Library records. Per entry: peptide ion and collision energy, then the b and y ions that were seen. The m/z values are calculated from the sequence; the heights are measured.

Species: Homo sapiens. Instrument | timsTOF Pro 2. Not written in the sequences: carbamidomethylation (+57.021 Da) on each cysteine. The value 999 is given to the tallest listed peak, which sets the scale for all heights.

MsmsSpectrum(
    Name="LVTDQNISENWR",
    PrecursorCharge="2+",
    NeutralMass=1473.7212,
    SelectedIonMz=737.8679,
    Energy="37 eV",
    data=[(213.16, 132, "b2"), (361.20, 120, "y2"), (429.23, 204, "b4"), (475.24, 240, "y3"), (557.29, 69, "b5"), (604.28, 204, "y4"), (671.34, 188, "b6"), (691.32, 999, "y5"), (784.42, 153, "b7"), (804.40, 367, "y6"), (871.45, 115, "b8"), (918.44, 657, "y7"), (1000.49, 79, "b9"), (1046.50, 49, "y8"), (1114.54, 30, "b10"), (1161.53, 201, "y9"), (1262.58, 97, "y10"), (1361.64, 46, "y11")]
)

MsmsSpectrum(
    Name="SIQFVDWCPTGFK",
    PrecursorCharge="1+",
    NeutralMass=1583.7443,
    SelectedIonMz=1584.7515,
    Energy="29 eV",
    data=[(549.30, 657, "y5"), (575.32, 695, "b5"), (690.35, 875, "b6"), (709.33, 609, "y6"), (876.43, 999, "b7")]
)

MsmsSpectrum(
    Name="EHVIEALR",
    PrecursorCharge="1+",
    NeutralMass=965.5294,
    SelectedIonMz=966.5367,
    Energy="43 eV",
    data=[(359.24, 380, "y3"), (366.18, 843, "b3"), (608.30, 999, "b5"), (679.34, 415, "b6"), (792.43, 449, "b7"), (837.49, 415, "y7")]
)

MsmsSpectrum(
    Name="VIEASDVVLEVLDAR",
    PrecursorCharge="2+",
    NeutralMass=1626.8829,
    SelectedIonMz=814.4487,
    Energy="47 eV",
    data=[(213.16, 379, "b2"), (246.16, 471, "y2"), (342.20, 539, "b3"), (361.18, 524, "y3"), (413.24, 333, "b4"), (474.27, 376, "y4"), (500.27, 266, "b5"), (573.34, 351, "y5"), (615.30, 322, "b6"), (702.38, 847, "y6"), (714.37, 436, "b7"), (813.44, 181, "b8"), (815.46, 811, "y7"), (914.53, 999, "y8"), (1013.60, 404, "y9"), (1128.63, 379, "y10"), (1154.63, 276, "b11"), (1215.66, 369, "y11"), (1286.70, 177, "y12"), (1415.74, 259, "y13")]
)

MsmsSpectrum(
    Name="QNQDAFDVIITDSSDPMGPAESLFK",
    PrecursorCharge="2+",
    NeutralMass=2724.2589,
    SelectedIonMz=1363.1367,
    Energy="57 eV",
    data=[(486.19, 544, "b4"), (494.30, 510, "y4"), (557.23, 666, "b5"), (704.30, 367, "b6"), (791.43, 184, "y7"), (819.33, 999, "b7"), (848.45, 421, "y8"), (918.40, 734, "b8"), (1031.48, 734, "b9"), (1076.54, 387, "y10"), (1144.56, 523, "b10"), (1191.57, 299, "y11"), (1245.61, 197, "b11"), (1278.60, 353, "y12"), (1365.64, 700, "y13"), (1480.66, 469, "y14")]
)

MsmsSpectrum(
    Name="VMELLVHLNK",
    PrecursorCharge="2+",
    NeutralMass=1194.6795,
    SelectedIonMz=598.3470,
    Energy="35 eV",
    data=[(231.12, 347, "b2"), (360.16, 292, "b3"), (374.24, 528, "y3"), (473.24, 124, "b4"), (511.30, 999, "y4"), (586.33, 440, "b5"), (610.37, 823, "y5"), (685.40, 179, "b6"), (723.45, 405, "y6"), (822.45, 333, "b7"), (836.54, 289, "y7"), (935.54, 369, "b8"), (965.58, 493, "y8"), (1049.58, 215, "b9"), (1096.62, 261, "y9")]
)

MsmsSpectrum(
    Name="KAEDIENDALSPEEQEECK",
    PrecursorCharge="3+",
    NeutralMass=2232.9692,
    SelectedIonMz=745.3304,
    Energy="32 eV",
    data=[(329.18, 453, "b3"), (436.19, 460, "y3"), (458.21, 390, "b8(2+)"), (493.72, 446, "b9(2+)"), (524.72, 977, "y8(2+)"), (557.29, 490, "b5"), (565.23, 204, "y4"), (568.23, 720, "y9(2+)"), (593.78, 709, "b11(2+)"), (624.77, 420, "y10(2+)"), (642.31, 642, "b12(2+)"), (686.34, 327, "b6"), (693.29, 282, "y5"), (706.83, 327, "b13(2+)"), (800.38, 446, "b7"), (822.33, 460, "y6"), (915.41, 479, "b8"), (951.37, 245, "y7"), (986.44, 520, "b9"), (1048.43, 999, "y8"), (1053.44, 71, "y18(2+)"), (1099.53, 472, "b10"), (1135.46, 487, "y9"), (1186.56, 193, "b11"), (1248.54, 230, "y10")]
)

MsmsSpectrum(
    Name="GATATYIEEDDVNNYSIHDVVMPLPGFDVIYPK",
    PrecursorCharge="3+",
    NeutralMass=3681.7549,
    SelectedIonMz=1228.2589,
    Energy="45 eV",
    data=[(301.15, 730, "b4"), (402.20, 532, "b5"), (565.26, 815, "b6"), (678.35, 999, "b7"), (807.39, 683, "b8"), (1035.55, 500, "y9"), (1051.46, 59, "b10"), (1095.57, 559, "y19(2+)"), (1148.64, 296, "y10"), (1154.02, 664, "b21(2+)"), (1219.54, 394, "b22(2+)"), (1245.69, 440, "y11"), (1376.73, 539, "y12"), (1438.69, 237, "y25(2+)")]
)

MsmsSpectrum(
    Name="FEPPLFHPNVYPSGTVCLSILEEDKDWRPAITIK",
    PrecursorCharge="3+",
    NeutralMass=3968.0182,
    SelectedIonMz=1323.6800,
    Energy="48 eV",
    data=[(540.27, 727, "b9(2+)"), (731.38, 687, "b6"), (868.44, 368, "b7"), (984.60, 999, "y8"), (1227.72, 456, "y10"), (1342.75, 328, "y11")]
)

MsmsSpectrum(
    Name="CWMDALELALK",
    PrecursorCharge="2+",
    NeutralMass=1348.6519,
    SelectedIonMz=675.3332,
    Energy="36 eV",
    data=[(444.32, 678, "y4"), (573.36, 277, "y5"), (664.22, 817, "b5"), (686.44, 999, "y6"), (757.48, 868, "y7"), (872.51, 525, "y8"), (1003.55, 671, "y9"), (1019.43, 933, "b8")]
)

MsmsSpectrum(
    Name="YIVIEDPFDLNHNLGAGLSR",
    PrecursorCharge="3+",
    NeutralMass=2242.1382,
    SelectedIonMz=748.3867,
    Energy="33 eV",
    data=[(277.15, 451, "b2"), (376.22, 416, "b3"), (432.26, 345, "y4"), (618.35, 664, "b5"), (755.89, 578, "y14(2+)"), (787.44, 213, "y8"), (813.41, 989, "y15(2+)"), (877.93, 725, "y16(2+)"), (924.50, 583, "y9"), (934.47, 999, "y17(2+)"), (934.96, 492, "b17(2+)"), (984.00, 842, "y18(2+)"), (1038.54, 390, "y10"), (1040.54, 340, "y19(2+)"), (1151.63, 512, "y11")]
)

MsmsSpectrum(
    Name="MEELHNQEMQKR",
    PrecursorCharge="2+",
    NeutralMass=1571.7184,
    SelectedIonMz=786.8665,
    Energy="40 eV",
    data=[(390.13, 462, "b3"), (640.28, 425, "b5"), (691.36, 376, "y5"), (754.32, 450, "b6"), (819.41, 277, "y6"), (882.38, 305, "b7"), (933.46, 999, "y7"), (1011.42, 363, "b8"), (1070.52, 285, "y8"), (1183.60, 549, "y9")]
)